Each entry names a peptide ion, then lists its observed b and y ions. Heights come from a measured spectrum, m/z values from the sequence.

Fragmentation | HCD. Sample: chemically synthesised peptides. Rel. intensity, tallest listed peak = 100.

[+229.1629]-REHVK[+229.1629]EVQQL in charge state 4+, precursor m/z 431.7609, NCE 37
132.10	12	y1
193.64	1	b1²⁺
258.16	2	b2²⁺
260.16	1	y2
326.69	13	b3²⁺
370.24	11	b5³⁺
413.25	100	b6³⁺
446.27	29	b7³⁺
488.96	28	b8³⁺
515.31	3	b2
531.65	5	b9³⁺
619.37	7	b6²⁺
668.91	3	b7²⁺
732.94	1	b8²⁺

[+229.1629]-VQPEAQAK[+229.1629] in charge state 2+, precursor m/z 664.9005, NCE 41
329.24	100	b1
376.28	45	y1
447.31	29	y2
457.30	92	b2
575.37	29	y3
646.41	27	y4
754.43	12	b5
872.50	91	y6
882.49	12	b6
1000.56	17	y7

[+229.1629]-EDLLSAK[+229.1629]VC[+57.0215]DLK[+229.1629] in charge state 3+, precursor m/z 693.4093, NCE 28
359.21	14	b1
376.28	18	y1
474.24	58	b2
489.36	70	y2
587.32	17	b3
604.39	9	y3
608.37	34	b7²⁺
610.88	10	y6²⁺
646.39	9	y7²⁺
657.91	22	b8²⁺
689.91	21	y8²⁺
700.41	20	b4
737.92	9	b9²⁺
746.45	19	y9²⁺
764.42	25	y4
787.44	12	b5
795.43	100	b10²⁺
802.99	51	y10²⁺
851.98	13	b11²⁺
858.48	7	b6
860.51	23	y11²⁺
863.49	20	y5
1215.73	2	b7
1291.78	2	y7
1378.81	3	y8
1589.86	1	b10

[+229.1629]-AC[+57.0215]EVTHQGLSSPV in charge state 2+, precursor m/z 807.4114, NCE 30
215.14	62	y2
302.17	14	y3
461.24	13	b2
464.23	17	b6²⁺
528.26	67	b7²⁺
556.77	100	b8²⁺
590.28	16	b3
613.31	74	b9²⁺
656.83	52	b10²⁺
687.37	14	y7
689.35	29	b4
700.35	31	b11²⁺
790.40	44	b5
927.46	19	b6

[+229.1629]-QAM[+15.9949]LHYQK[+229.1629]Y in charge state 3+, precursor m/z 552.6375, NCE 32
182.08	6	y1
358.23	4	b1
413.73	32	b5²⁺
415.73	3	y4²⁺
429.27	11	b2
484.26	16	y5²⁺
495.26	9	b6²⁺
539.34	43	y2
540.81	3	y6²⁺
559.29	10	b7²⁺
576.30	28	b3
649.84	3	y8²⁺
667.40	77	y3
689.39	40	b4
826.44	7	b5
830.46	100	y4
967.52	11	y5
989.51	2	b6

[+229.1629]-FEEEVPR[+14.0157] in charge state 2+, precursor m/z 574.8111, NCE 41
189.13	35	y1
286.19	29	y2
377.24	17	b1
385.26	24	y3
506.28	25	b2
514.30	15	y4
635.32	46	b3
643.34	14	y5
764.37	100	b4
772.38	12	y6
863.43	20	b5
960.49	1	b6

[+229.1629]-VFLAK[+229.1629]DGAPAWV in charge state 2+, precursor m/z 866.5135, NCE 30
304.17	14	y2
329.24	25	b1
375.20	3	y3
472.26	32	y4
476.31	12	b2
566.86	90	b6²⁺
589.39	9	b3
595.37	8	b7²⁺
630.89	97	b8²⁺
660.43	9	b4
679.42	17	b9²⁺
714.93	100	b10²⁺
807.97	79	b11²⁺
1017.69	4	b5
1072.60	8	y8
1132.71	13	b6
1143.64	11	y9
1189.73	3	b7
1256.72	8	y10
1260.77	52	b8
1403.79	18	y11